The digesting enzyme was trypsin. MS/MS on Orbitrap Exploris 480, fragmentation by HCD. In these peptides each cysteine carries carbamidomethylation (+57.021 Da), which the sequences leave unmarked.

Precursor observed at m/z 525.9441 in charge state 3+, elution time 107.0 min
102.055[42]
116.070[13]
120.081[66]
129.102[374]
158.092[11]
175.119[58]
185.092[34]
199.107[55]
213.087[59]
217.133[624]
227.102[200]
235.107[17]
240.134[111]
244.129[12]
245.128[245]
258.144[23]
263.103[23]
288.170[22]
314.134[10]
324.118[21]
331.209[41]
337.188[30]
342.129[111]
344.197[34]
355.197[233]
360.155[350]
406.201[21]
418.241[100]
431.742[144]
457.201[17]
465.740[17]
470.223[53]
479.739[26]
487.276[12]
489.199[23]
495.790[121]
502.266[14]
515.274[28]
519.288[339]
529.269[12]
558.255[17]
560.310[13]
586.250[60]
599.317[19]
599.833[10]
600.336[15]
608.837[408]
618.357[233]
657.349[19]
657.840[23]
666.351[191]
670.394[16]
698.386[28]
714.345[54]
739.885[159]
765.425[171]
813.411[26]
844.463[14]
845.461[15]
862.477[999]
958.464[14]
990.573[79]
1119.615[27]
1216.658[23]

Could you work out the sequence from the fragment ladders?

The precursor, m/z 525.9441 with charge state 3+, has neutral mass 1574.810 Da.

y series read C-terminus first; origin at water plus a proton (19.018):
y1 175.119: +156.101 = R
y ion 331.209: +156.090 = a gap that may be R, or G + V (this step gives no order)
y ion 418.241: +87.032 = S
y ion 519.288: +101.047 = T
y ion 618.357: +99.069 = V
y ion 765.425: +147.068 = F
y ion 862.477: +97.052 = P
y ion 990.573: +128.096 = K
y ion 1119.615: +129.042 = E
y ion 1216.658: +97.043 = P
Subtracting the last y ion from MH+: 359.16 = an unassigned stretch

Reading the b ions from the N-terminus, with a proton (1.007) as the start:
b2 245.128: +244.121 = a gap that may be F + P, or L/I + M (this step gives no order)
b3 360.155: +115.027 = D
b5 586.250: +226.095 = a gap that may be E + P (this step gives no order)
b6 714.345: +128.095 = K
b8 958.464: +244.119 = a gap that may be F + P, or L/I + M (this step gives no order)

Together the steps give [244.121]DPEKPFVTS[156.090]R, with each open stretch written as its mass.

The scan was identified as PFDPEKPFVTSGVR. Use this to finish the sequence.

PF weighs 244.121, for the gap of 244.121.
GV weighs 156.090, for the gap of 156.090.
Whole peptide: calculated 1574.809 Da, measured 1574.810.

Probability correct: 99%
Identified fragments: 102.055 is Imm-E; 120.081 is Imm-F; 158.092 is y1-17; 175.119 is y1; 185.092 is int(DP-28); 199.107 is int(PE-28); 213.087 is int(DP); 217.133 is a2; 227.102 is int(PE); 235.107 is int(FD-28); 240.134 is int(EK-18); 244.129 is int(SGV); 245.128 is b2; 258.144 is int(EK); 263.103 is int(FD); 324.118 is int(DPE-18); 331.209 is y3; 337.188 is int(PEK-18); 342.129 is int(DPE); 344.197 is int(PFV); 355.197 is int(PEK); 360.155 is b3; 406.201 is b7^2; 418.241 is y4; 431.742 is y8^2; 470.223 is int(DPEK); 479.739 is b8^2; 487.276 is y9-17^2; 489.199 is int(FDPE); 495.790 is y9^2; 502.266 is y5-17; 519.288 is y5; 529.269 is b9^2; 558.255 is a5; 560.310 is y10^2; 586.250 is b5; 599.317 is int(PEKPF); 599.833 is y11-18^2; 608.837 is y11^2; 618.357 is y6; 657.349 is y12-18^2; 657.840 is y12-17^2; 666.351 is y12^2; 698.386 is int(PEKPFV); 714.345 is b6; 739.885 is y13^2; 765.425 is y7; 844.463 is y8-18; 845.461 is y8-18 13C; 862.477 is y8; 958.464 is b8; 990.573 is y9; 1119.615 is y10; 1216.658 is y11